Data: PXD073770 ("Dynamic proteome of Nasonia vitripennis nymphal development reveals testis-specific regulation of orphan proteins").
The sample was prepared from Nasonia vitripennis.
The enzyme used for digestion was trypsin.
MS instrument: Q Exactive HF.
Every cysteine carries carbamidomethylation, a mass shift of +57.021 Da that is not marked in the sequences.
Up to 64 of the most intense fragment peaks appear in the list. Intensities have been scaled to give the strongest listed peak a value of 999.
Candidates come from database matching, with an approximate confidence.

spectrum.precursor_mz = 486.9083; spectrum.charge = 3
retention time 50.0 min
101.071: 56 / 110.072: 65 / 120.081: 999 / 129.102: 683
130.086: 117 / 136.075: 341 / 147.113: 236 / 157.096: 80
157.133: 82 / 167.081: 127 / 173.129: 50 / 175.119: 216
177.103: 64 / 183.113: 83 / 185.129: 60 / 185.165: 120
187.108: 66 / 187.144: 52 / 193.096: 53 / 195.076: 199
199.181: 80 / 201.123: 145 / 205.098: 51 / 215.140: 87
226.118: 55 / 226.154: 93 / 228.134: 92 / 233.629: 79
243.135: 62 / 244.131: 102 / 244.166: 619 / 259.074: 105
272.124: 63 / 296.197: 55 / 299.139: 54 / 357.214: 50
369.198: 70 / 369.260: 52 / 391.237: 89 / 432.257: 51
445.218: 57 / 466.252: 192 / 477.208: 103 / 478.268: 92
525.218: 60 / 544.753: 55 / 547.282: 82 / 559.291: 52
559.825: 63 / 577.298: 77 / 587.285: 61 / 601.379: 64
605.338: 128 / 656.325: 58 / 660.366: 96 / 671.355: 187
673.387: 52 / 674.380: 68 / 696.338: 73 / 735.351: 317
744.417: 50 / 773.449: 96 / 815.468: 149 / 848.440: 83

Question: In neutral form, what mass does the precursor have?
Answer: 1457.703 Da, from (m/z − 1.00728) × 3.

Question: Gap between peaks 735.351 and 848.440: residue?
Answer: The spacing comes out at 113.089. That corresponds to leucine or isoleucine (L/I), residue mass 113.084.

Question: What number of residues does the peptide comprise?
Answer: The peptide is 12 residues long.

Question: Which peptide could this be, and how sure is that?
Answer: FGYDKLPLCM[+15.9949]AK
Chance of being right: 0.99
Close rivals: none

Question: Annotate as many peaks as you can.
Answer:
imm(F)	120.081
y1-H2O	129.102
y1-NH3	130.086
imm(Y)	136.075
y1	147.113
a2	177.103
y2-NH3	201.123
b2	205.098
int. DKL	357.214
y4	525.218
y11²⁺	656.325
y6-CH4SO	671.355
y6	735.351
y7	848.440